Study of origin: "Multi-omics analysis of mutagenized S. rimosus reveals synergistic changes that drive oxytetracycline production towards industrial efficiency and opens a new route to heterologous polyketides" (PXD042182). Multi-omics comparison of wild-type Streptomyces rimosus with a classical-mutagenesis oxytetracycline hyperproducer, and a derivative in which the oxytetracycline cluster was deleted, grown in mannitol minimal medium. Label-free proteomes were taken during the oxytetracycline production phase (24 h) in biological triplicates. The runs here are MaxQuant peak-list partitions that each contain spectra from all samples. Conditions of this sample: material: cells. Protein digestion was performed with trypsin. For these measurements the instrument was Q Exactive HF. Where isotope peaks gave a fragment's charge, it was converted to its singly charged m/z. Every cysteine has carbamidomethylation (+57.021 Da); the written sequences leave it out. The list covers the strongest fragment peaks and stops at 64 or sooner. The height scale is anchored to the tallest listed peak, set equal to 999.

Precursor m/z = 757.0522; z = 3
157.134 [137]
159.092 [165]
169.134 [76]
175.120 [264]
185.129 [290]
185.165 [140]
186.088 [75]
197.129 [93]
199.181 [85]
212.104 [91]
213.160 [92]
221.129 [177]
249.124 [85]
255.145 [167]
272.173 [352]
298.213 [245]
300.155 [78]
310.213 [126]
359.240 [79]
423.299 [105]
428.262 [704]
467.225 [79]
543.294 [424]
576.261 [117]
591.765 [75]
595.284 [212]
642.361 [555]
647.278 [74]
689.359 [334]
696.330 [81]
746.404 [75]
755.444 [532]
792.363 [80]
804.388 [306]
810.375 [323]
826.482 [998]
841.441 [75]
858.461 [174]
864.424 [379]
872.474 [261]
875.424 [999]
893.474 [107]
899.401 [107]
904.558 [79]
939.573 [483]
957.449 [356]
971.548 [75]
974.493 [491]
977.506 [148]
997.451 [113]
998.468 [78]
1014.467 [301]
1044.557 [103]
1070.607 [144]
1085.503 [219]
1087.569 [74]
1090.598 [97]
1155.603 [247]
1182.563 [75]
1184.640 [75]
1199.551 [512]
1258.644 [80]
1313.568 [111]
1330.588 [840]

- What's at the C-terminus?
  Arginine, symbol R.

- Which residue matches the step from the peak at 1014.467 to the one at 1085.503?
  A residue mass of 71.037, that of alanine (A), matches the observed gap of 71.036.

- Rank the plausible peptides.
  HTDLQTNFGANMLALVDGVPR
Assignment confidence: confident

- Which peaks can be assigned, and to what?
  157.13 → internal-LA-CO
169.13 → internal-VP-CO
175.12 → y1
185.13 → internal-LA
185.17 → internal-LV-CO
186.09 → internal-AN
197.13 → internal-VP
213.16 → internal-LV
255.15 → y2-NH3
272.17 → y2
298.21 → internal-LAL
428.26 → y4
467.23 → b4
543.29 → y5
591.77 → b11-NH3^2
595.28 → b5
642.36 → y6
696.33 → b6
755.44 → y7
792.36 → b7-H2O
810.38 → b7
826.48 → y8
939.57 → y9
957.45 → b8
997.45 → b9-NH3
1014.47 → b9
1070.61 → y10
1085.50 → b10
1184.64 → y11
1199.55 → b11
1313.57 → b12-NH3
1330.59 → b12

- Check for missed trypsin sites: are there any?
  The peptide contains none.

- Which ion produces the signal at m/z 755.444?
  m/z 755.444 is due to y7, that is, the last 7 residues (LVDGVPR), charge 1+.